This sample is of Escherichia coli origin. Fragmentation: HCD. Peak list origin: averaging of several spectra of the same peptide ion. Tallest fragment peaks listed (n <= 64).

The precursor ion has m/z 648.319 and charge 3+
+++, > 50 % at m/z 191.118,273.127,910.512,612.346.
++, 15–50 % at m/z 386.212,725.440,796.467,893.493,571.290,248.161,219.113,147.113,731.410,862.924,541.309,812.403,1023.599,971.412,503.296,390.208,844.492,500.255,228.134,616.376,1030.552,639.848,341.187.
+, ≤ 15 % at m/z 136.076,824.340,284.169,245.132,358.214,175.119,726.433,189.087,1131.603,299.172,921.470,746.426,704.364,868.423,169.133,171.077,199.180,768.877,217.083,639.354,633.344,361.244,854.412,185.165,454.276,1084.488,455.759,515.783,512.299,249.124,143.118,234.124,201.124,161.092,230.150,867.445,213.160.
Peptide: AFTSEEFTHFLEE[Methyl]LTK [low, 50%]; or AFTSEEFTHFLE[Methyl]ELTK [low, 50%]
Protein match: Enolase (eno, P0A6P9)
Residues: 267-282
Fragment ions, taking the likeliest candidate:
m/z 147.113: y1
m/z 248.161: y2
m/z 361.244: y3
m/z 633.344: y5
m/z 746.426: y6
m/z 893.493: y7
m/z 1030.552: y8
m/z 515.783: y8^2
m/z 1131.603: y9
m/z 639.848: y10^2
m/z 704.364: y11^2
m/z 768.877: y12^2
m/z 812.403: y13^2
m/z 862.924: y14^2
m/z 219.113: b2
m/z 230.150: y2-18
m/z 854.412: y14-17^2
m/z 191.118: a2
m/z 390.208: internal FLE